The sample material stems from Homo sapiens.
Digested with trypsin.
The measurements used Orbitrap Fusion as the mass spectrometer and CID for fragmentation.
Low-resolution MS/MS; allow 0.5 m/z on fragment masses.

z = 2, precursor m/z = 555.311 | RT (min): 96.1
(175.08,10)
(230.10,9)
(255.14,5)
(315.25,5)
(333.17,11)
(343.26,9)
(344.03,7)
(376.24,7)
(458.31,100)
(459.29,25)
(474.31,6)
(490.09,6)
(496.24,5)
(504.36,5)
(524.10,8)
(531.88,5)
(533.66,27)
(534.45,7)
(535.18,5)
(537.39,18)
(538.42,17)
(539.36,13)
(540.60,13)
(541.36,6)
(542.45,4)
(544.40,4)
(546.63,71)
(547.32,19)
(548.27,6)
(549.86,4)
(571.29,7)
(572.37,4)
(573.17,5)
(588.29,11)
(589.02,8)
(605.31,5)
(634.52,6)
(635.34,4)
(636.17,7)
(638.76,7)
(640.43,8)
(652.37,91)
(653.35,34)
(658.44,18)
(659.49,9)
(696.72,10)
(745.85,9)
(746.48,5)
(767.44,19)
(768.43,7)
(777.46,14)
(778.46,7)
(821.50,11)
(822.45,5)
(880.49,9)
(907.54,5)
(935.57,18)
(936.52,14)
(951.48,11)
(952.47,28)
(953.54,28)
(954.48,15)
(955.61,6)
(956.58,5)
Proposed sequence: (+229.16)-LDLSYNR (confidence 0.90); alternatively (+229.16)-LDISYNR (confidence 0.05)
Molecular formula: C46[13C]4H81N12[15N]O15
Calculated mass: 1108.6080 Da
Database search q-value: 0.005
Precursor neutral mass: 1108.607 Da
Stretches of unproven order: none
Fragment assignments, taking the likeliest candidate: y(1) 175.08; y(5) 652.37; y(6) 767.44; b(1) 343.26; b(2) 458.31; b(3) 571.29; b(4) 658.44; b(5) 821.50; b(6) 935.57; b(4)-H2O 640.43; a(1) 315.25; a(6) 907.54; p-H2O++ 546.63; b(2) isotope 459.29; y(5) isotope 653.35; b(4) isotope 659.49; y(6) isotope 768.43; b(5) isotope 822.45